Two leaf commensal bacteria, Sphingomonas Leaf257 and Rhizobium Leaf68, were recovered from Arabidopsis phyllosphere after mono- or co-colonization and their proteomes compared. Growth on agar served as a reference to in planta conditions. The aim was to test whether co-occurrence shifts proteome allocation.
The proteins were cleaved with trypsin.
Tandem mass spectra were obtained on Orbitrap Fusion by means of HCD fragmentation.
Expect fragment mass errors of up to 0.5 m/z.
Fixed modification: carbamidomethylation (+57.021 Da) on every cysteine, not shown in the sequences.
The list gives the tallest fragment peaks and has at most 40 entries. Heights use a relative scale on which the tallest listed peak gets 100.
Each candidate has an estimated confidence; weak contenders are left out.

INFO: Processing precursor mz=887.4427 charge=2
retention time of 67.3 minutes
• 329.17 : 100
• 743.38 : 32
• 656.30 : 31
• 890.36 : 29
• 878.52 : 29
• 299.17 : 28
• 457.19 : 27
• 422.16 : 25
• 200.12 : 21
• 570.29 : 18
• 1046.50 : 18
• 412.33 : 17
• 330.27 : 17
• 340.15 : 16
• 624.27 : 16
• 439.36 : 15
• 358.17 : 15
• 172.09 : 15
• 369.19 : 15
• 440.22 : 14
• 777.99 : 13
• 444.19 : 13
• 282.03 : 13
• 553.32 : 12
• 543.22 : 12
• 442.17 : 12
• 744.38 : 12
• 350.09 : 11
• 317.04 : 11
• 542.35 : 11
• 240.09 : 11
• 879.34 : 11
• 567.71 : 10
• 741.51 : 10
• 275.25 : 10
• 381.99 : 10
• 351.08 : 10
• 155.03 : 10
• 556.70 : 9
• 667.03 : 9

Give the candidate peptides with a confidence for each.
QAVSAIASGVFSPDDPGR
Confidence: 99%

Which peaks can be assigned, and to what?
172.09 a2 | 200.12 b2 | 299.17 b3 | 329.17 y3 | 358.17 a4 | 369.19 b4-NH3 | 444.19 y4 | 457.19 b5 | 542.35 a6 | 553.32 b6-NH3 | 570.29 b6 | 624.27 b7-NH3 | 656.30 y6 | 743.38 y7 | 744.38 y7 isotope | 878.52 p-H2O++ | 890.36 y8 | 1046.50 y10

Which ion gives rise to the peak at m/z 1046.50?
What appears at m/z 1046.50 is y10, namely the last 10 residues (GVFSPDDPGR), charge 1+.

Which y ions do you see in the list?
y3, y4, y6, y7, y8 and y10.

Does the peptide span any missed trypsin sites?
None were missed.